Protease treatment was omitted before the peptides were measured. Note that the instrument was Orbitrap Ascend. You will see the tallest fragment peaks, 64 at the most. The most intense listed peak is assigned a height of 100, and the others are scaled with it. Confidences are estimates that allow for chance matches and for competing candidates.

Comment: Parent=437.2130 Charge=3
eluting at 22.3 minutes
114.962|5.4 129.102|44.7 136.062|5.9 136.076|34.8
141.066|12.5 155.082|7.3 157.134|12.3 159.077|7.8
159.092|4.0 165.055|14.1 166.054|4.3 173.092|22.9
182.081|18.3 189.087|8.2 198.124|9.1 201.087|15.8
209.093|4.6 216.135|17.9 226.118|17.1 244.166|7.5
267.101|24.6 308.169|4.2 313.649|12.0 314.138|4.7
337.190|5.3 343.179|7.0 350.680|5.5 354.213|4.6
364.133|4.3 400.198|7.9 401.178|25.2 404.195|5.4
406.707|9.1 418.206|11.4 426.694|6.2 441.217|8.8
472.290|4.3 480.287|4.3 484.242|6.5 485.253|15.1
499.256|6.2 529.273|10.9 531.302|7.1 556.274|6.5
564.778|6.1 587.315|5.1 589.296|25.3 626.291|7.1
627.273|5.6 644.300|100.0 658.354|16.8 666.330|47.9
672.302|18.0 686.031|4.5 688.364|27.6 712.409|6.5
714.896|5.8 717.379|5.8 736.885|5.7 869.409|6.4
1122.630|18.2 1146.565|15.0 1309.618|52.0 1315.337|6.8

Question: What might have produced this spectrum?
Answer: REDKDPQKMY
Estimated confidence: high

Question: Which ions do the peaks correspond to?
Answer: 644.30: b5, 1309.62: precursor, 666.33: y5, 136.08: Y immonium, 401.18: b3, 182.08: y1, 485.25: int(PQKM), 313.65: b5-H2O++, 529.27: b4, 441.22: y3, 626.29: b5-H2O, 869.41: b7, 499.26: b8++, 426.69: b7-NH3++, 564.78: b9++, 627.27: b5-NH3, 314.14: b5-NH3++, 354.21: int(PQK)

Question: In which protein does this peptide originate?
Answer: Neutrophil gelatinase-associated lipocalin (LCN2, P80188), residues 63 to 72.